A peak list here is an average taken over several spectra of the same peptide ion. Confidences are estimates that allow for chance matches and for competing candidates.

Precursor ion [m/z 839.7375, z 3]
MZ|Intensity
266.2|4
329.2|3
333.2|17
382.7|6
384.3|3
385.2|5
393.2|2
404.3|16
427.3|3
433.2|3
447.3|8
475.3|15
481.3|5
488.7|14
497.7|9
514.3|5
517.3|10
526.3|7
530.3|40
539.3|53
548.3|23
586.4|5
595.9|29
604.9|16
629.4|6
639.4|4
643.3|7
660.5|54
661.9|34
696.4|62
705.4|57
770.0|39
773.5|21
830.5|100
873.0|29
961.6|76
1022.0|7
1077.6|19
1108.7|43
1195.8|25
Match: HQHVFDETTLNSFMGLGQAAWK, probability 0.99
Modified residues: none; Elemental formula: C113H165N31O33S; Intensity explained: 84%; Bond coverage: 15 of 21; From protein: Fumarylacetoacetase (Fah, P25093); Position in protein: 58-79
Fragment annotation: b2 266.2; y2 333.2; b6(2+) 382.7; b3-H2O 385.2; y3 404.3; b7(2+) 447.3; y4 475.3; y9(2+) 481.3; b8-H2O(2+) 488.7; b8(2+) 497.7; b9(2+) 548.3; y5-NH3 586.4; b10-H2O(2+) 595.9; b10(2+) 604.9; y6-NH3 643.3; y6 660.5; b11(2+) 661.9; b12-H2O(2+) 696.4; b12(2+) 705.4; b13-H2O(2+) 770.0; y7 773.5; y8 830.5; b15(2+) 873.0; y9 961.6; b18(2+) 1022.0; b9-H2O 1077.6; y10 1108.7; y11 1195.8

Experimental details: Species sampled: Rattus norvegicus. Method used for fragmentation: CID. The fragment scans are low resolution (about ±0.5 m/z).